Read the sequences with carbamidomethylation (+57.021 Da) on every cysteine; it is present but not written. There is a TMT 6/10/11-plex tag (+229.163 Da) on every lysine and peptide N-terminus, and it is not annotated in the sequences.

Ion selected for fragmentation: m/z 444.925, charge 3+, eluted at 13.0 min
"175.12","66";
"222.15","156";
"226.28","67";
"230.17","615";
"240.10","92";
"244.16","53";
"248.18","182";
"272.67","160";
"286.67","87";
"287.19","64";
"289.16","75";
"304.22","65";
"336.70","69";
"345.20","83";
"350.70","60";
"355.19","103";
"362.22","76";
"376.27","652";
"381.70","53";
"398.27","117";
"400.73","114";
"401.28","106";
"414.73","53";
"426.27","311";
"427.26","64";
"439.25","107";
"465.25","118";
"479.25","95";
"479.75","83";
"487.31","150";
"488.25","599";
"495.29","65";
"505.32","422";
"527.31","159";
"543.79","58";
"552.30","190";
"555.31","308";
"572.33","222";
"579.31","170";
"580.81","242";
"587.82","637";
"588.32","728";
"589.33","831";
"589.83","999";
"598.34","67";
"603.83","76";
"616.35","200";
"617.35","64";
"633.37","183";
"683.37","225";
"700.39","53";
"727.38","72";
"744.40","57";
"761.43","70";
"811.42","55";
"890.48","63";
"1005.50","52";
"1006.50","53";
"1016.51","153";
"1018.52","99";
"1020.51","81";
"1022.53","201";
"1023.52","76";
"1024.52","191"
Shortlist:
#1 GREQQEK (0.99)
Monoisotopic mass: 1331.7563 Da; Source protein: Paired amphipathic helix protein Sin3a (SIN3A, Q96ST3); Residues: 1139-1145; Precursor neutral mass: 1331.753 Da; Stretches of unproven order: none
Matched peaks:
ion	m/z
y1 +K	376.27
y2 +E	505.32
y3 +Q	633.37
y4 +Q	761.43
y5 +E	890.48
b1 +G	287.19
b2^2+ +R	222.15
b3 +E	572.33
b3^2+	286.67
b4 +Q	700.39
b4^2+	350.70
b5^2+ +Q	414.73
b6^2+ +E	479.25
y2-H2O	487.31
y2-H2O^2+	244.16
y3-NH3	616.35
y4-NH3	744.40
b2-NH3	426.27
b3-NH3	555.31
b4-NH3	683.37
b5-NH3	811.42
precursor-NH3^3+	439.25
cleaved tag	230.17

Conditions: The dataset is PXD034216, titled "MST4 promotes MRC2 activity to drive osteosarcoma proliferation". Organism of origin: Homo sapiens. The proteins were cleaved with trypsin. Instrument and fragmentation method: Orbitrap Fusion, HCD.